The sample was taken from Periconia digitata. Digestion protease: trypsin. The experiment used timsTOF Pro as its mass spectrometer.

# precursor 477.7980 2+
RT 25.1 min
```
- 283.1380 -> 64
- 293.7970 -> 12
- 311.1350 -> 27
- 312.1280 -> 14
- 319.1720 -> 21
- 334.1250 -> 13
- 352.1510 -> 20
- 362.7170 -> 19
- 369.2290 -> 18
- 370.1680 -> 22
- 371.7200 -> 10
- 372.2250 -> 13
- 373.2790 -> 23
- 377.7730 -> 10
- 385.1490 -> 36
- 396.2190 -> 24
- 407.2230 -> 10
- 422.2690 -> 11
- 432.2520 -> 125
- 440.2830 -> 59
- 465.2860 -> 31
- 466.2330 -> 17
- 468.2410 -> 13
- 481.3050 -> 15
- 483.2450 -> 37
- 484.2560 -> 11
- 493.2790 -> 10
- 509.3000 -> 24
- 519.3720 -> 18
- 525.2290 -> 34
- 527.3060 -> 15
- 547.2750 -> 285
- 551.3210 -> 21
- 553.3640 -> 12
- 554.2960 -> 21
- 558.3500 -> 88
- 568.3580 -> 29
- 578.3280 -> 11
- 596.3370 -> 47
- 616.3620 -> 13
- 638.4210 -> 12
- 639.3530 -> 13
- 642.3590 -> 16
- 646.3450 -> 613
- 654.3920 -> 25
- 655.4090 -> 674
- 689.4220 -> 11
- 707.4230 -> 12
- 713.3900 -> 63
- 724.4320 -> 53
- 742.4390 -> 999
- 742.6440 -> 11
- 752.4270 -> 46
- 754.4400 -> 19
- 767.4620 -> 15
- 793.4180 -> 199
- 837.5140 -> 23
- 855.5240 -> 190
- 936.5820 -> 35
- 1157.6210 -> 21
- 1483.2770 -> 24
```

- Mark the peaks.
  283.1380 → int PGQ
362.7170 → y_7-H2O 2+
370.1680 → int SPGQ
371.7200 → y_7 2+
373.2790 → y_3
396.2190 → int PGQI
558.3500 → y_5
655.4090 → y_6
724.4320 → y_7-H2O
742.4390 → y_7
837.5140 → y_8-H2O
855.5240 → y_8

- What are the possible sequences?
  VLSPGQILK (0.99)